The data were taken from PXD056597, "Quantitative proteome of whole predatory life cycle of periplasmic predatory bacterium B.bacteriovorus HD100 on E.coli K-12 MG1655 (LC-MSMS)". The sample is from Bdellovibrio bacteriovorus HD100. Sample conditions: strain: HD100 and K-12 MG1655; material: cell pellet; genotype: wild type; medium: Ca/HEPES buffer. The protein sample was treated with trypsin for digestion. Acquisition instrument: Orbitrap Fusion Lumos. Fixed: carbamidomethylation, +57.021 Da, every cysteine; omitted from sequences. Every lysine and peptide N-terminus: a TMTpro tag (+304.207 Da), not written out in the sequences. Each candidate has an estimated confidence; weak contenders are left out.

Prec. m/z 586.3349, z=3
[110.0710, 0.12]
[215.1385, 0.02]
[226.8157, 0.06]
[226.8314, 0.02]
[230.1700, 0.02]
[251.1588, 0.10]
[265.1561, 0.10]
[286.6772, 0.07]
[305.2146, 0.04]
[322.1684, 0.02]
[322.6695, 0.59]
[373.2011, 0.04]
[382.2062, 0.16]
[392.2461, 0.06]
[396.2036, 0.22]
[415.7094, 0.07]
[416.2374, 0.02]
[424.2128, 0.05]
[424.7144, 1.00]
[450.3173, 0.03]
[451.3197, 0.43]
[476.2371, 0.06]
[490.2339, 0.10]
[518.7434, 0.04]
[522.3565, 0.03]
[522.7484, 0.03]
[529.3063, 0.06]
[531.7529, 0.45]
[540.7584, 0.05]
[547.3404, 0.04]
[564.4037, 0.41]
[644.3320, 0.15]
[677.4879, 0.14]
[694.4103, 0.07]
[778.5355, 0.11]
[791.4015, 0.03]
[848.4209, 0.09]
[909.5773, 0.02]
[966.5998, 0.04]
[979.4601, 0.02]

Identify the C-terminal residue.
K, that is, lysine.

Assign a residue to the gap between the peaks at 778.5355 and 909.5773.
That is a gap of 131.0418, so it matches methionine (M) (residue mass 131.0405).

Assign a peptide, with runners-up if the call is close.
  SHDFGMTLLK	confident, 99%

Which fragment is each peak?
451.3197 y1, 564.4037 y2, 677.4879 y3, 778.5355 y4, 909.5773 y5, 966.5998 y6, 392.2461 b1, 529.3063 b2, 265.1561 b2(2+), 644.3320 b3, 322.6695 b3(2+), 791.4015 b4, 396.2036 b4(2+), 848.4209 b5, 424.7144 b5(2+), 979.4601 b6, 490.2339 b6(2+), 540.7584 b7(2+), 415.7094 b5-18(2+), 531.7529 b7-18(2+), 215.1385 TL internal, 110.0710 Imm-H, 305.2146 tag ion

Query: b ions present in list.
b1, b2, b3, b4, b5, b6 and b7.